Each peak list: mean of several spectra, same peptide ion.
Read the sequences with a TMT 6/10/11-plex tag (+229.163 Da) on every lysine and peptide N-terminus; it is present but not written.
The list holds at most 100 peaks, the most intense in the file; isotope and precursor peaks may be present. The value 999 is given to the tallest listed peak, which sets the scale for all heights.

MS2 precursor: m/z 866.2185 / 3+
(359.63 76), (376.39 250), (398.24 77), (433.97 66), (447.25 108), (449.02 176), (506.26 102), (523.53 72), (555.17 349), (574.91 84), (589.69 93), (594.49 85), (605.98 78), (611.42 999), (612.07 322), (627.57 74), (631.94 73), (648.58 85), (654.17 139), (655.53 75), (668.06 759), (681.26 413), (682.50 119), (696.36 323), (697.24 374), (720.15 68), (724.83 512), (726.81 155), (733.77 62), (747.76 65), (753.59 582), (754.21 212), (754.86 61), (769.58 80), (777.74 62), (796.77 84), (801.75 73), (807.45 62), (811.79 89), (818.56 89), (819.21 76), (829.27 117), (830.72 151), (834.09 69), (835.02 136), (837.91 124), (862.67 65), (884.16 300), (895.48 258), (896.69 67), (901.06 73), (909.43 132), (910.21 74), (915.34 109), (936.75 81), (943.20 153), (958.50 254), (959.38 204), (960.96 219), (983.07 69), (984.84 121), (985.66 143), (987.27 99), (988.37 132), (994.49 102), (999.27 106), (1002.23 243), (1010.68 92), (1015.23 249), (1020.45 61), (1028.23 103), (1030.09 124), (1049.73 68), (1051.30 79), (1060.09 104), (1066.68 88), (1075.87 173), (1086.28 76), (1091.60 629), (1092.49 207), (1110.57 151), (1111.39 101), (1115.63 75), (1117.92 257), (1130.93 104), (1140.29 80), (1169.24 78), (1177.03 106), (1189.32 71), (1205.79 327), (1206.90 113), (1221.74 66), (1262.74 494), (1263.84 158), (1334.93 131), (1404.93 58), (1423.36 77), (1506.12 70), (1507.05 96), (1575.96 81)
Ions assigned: y1 +K at 376.39, y2 +A at 447.25, y3 +F at 594.49, y4 +S at 681.26, y6 +DV at 895.48, y7 +V at 994.49, y8 +P at 1091.60, y9(2+) +G at 574.91, y10 +G at 1205.79, y11 +G at 1262.74, y11(2+) at 631.94, b4(2+) at 449.02, b6(2+) +LV at 555.17, b7 +L at 1221.74, b7(2+) at 611.42, b8 +L at 1334.93, b8(2+) at 668.06, b9(2+) +G at 696.36, b10(2+) +G at 724.83, b11 +G at 1506.12, b11(2+) at 753.59, b14(2+) +PVD at 909.43, b15(2+) +V at 958.50, b16(2+) +S at 1002.23, b17(2+) +F at 1075.87, b17-H2O(2+) at 1066.68, a3 at 769.58, y8 13C at 1092.49, y10 13C at 1206.90, y11 13C at 1263.84
Peptide call: KPLVLVLLGGGPVDVSFAK
ID confidence: confident
Modifications: only the fixed ones
Theoretical neutral mass: 2595.6336 Da
Share of listed intensity explained: 51%
Residues whose order the peaks leave open: K1-V4, L5-V6

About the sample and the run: Source species: Zea mays. Fragmentation | CID. The fragment scans are low resolution (about ±0.5 m/z).